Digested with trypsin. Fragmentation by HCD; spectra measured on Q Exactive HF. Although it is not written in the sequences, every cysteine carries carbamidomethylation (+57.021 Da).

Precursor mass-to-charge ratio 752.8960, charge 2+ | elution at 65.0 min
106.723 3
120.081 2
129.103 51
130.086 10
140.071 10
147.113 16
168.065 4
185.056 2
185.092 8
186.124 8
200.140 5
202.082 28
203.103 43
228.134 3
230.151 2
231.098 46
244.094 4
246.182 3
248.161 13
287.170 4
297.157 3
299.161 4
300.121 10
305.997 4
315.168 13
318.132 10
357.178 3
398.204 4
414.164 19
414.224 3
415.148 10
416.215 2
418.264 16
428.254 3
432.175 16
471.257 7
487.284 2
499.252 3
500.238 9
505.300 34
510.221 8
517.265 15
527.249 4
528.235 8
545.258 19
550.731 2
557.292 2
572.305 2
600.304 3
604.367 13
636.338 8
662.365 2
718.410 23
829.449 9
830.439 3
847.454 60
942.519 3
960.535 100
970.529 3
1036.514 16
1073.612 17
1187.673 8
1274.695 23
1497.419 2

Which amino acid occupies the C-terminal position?
K = lysine.

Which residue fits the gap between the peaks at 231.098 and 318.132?
gap=87.034; residue=serine (S); residue mass=87.032

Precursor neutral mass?
Neutral mass = 2 × (m/z − 1.00728) = 1503.777 Da.

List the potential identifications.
{"TESNIIENVSGLTK": "confident"}

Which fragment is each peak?
147.113 → y1
248.161 → y2
418.264 → y4
505.300 → y5
604.367 → y6
718.410 → y7
847.454 → y8
960.535 → y9
1073.612 → y10
1187.673 → y11
1274.695 → y12
231.098 → b2
318.132 → b3
432.175 → b4
545.258 → b5
129.103 → y1-H2O
130.086 → y1-NH3
230.151 → y2-H2O
487.284 → y5-H2O
829.449 → y8-H2O
942.519 → y9-H2O
300.121 → b3-H2O
414.164 → b4-H2O
415.148 → b4-NH3
527.249 → b5-H2O
528.235 → b5-NH3
203.103 → a2
517.265 → a5
200.140 → internal NI-CO
202.082 → internal SN
228.134 → internal NI
244.094 → internal EN
297.157 → internal SNI-H2O
315.168 → internal SNI
357.178 → internal IEN
428.254 → internal SNII